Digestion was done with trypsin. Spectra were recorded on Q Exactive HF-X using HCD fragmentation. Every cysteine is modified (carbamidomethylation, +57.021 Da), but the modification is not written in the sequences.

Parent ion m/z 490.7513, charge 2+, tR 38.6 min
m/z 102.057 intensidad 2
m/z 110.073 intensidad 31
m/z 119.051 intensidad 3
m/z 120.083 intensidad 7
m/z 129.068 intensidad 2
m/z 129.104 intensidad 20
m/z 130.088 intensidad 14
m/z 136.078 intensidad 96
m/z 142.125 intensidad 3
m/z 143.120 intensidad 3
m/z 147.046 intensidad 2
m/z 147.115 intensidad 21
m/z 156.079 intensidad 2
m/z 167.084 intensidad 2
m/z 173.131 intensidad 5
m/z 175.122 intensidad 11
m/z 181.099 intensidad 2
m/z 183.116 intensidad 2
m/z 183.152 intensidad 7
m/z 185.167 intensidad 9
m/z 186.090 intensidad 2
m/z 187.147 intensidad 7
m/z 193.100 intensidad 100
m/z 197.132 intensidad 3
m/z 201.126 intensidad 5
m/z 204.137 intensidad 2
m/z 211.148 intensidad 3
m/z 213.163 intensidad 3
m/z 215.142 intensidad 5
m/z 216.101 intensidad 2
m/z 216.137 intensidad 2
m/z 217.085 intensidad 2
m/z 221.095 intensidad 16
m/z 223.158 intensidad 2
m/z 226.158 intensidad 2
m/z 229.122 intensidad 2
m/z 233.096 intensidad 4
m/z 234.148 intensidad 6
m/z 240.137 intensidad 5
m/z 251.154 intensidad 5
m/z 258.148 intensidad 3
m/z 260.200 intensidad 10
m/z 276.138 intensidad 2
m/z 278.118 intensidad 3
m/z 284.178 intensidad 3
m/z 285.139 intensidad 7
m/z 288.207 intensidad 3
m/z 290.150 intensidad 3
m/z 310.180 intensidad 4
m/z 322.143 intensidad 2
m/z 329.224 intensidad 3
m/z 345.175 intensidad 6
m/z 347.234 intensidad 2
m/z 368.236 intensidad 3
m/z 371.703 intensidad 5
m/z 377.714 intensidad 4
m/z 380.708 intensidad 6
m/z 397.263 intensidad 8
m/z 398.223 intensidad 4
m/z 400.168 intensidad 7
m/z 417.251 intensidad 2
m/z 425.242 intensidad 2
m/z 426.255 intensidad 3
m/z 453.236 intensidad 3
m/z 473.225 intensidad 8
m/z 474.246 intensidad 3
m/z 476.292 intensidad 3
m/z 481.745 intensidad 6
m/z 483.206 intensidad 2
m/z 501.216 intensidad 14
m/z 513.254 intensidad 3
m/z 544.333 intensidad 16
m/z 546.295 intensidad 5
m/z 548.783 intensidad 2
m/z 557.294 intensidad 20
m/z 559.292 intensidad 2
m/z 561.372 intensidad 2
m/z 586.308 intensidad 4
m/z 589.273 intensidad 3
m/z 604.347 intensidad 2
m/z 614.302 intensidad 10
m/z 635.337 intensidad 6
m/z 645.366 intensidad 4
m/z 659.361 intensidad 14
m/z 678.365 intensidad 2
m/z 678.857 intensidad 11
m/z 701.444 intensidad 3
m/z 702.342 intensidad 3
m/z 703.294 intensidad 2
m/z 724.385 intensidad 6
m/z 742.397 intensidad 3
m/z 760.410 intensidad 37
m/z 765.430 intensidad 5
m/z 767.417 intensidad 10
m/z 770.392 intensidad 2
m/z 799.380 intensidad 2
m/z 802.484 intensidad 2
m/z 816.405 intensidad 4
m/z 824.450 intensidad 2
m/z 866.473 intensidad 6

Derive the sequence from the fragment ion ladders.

With m/z 490.7513 and charge 2+, the precursor has a neutral mass of 979.488 Da.

We read the y series from the C-terminus, starting from water plus a proton (19.018):
y1 147.115: +128.097 = K
y2 260.200: +113.085 = L/I
y3 397.263: +137.063 = H
y4 544.333: +147.070 = F
y5 659.361: +115.028 = D
y6 760.410: +101.049 = T
How far from the last y ion to MH+? 220.09 = a gap (could be G + Y, in either order)

b series from the N-terminal end, starting value H+ (1.007):
b2 221.095: +220.088 = a gap (could be G + Y, in either order)
b3 322.143: +101.048 = T

Partial sequence: [220.088]TDFHLK. Any L could be I.

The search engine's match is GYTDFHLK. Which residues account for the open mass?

GY weighs 220.085, for the gap of 220.088.
Calculated mass 979.476 Da; observed 979.488 Da.

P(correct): 0.99
Peak identities: imm H 110.073, imm F 120.083, y1-H2O 129.104, y1-NH3 130.088, imm Y 136.078, y1 147.115, a2 193.100, internal TD 217.085, b2 221.095, internal HL-CO 223.158, internal HL 251.154, y2 260.200, internal FH 285.139, b3 322.143, y6-H2O^2 371.703, y6^2 380.708, y3 397.263, internal FHL 398.223, internal DFH 400.168, y7-H2O^2 453.236, precursor-H2O^2 481.745, internal TDFH 501.216, internal DFHL 513.254, y4 544.333, y5 659.361, b6-H2O 703.294, y6-H2O 742.397, y6 760.410